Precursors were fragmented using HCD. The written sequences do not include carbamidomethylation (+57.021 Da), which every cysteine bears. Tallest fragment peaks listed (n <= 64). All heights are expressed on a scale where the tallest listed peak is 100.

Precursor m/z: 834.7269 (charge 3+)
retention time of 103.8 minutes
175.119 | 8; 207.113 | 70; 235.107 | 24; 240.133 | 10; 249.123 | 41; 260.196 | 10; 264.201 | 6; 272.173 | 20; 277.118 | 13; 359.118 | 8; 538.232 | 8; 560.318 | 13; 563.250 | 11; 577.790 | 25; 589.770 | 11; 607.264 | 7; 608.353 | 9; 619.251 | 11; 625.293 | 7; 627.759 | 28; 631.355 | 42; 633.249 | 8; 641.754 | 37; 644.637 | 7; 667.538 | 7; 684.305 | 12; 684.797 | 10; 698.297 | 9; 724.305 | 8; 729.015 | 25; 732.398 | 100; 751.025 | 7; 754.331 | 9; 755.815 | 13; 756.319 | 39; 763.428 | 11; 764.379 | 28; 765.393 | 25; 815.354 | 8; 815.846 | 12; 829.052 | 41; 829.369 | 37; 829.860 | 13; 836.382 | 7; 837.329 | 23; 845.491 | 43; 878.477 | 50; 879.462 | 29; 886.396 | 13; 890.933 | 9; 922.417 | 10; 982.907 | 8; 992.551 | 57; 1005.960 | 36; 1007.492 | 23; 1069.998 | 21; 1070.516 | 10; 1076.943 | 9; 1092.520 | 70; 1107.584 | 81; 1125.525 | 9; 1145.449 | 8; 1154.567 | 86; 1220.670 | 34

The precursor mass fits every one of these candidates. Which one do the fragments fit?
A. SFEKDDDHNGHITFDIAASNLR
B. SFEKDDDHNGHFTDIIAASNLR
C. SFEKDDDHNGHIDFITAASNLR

It is C, SFEKDDDHNGHIDFITAASNLR. Per candidate, the matched b and y ions number 14 for A, 12 for B and 18 for C.

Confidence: 0.99
Interpreted peaks:
732.398: y7
1107.584: y10
207.113: a2
992.551: y9
845.491: y8
631.355: y6
249.123: int. FE-CO
829.052: precursor-NH3+++
641.754: b11++
1005.960: y18++
1220.670: y11
235.107: b2
837.329: b7
1069.998: y19++
755.815: b13++
277.118: int. FE
560.318: y5
698.297: b12++
890.933: y16++
1125.525: y20-H2O++
633.249: b11-NH3++
1145.449: b10
175.119: y1
607.264: b5